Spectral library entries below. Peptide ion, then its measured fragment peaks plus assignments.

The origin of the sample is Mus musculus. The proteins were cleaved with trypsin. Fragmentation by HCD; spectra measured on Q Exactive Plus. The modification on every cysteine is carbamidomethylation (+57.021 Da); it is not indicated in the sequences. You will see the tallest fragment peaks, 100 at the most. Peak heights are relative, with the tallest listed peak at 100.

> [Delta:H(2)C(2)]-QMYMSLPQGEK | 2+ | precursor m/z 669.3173
97.442 9
97.449 6
101.071 10 immonium Q
102.055 5 immonium E
104.053 18 immonium M
110.061 4
110.071 12
115.086 6
120.081 28
127.087 36 a1
128.107 6
129.065 4
129.102 44 y1-H2O
130.068 6
130.086 17 y1-NH3
133.043 9
136.065 4
136.076 100 immonium Y
145.060 13
147.113 30 y1
155.081 6 b1
157.097 5
157.133 5
171.076 13
173.129 10
175.119 20
180.100 5
183.112 12
187.143 6
191.117 4
193.097 11
197.128 5
201.123 16
210.123 12
213.087 5
215.138 13
216.097 26
219.112 5
226.118 19
231.112 5
233.164 4
237.134 15
241.100 27
244.165 15
254.161 19
258.126 50 a2
260.197 10
261.124 4
265.129 16
269.095 6 b2-NH3
282.154 10
283.141 4 internal PQG
286.121 25 b2
288.204 9
296.196 19
333.176 16 y3
340.162 5
362.204 4
364.133 4
404.162 6
412.181 13 internal PQGE
428.247 5
432.159 14 b3-NH3
445.245 4
449.186 16 b3
450.198 4
453.244 6
468.204 4
496.250 11
523.249 6
540.276 5 y5-H2O
558.288 97 y5
625.294 13
659.267 4
671.372 6 y6
675.286 56
680.255 4
712.432 14
758.406 37 y7
760.437 4
774.352 6
775.362 10
776.356 5
804.410 4
875.405 20
876.408 25
889.447 33 y8
890.430 11
923.479 4
948.429 4
956.503 14
964.439 11
1008.493 12
1022.465 10
1023.482 24
1052.506 27 y9
1055.570 13
1076.580 6
1077.533 4
1136.538 4
Estimated probability: 85%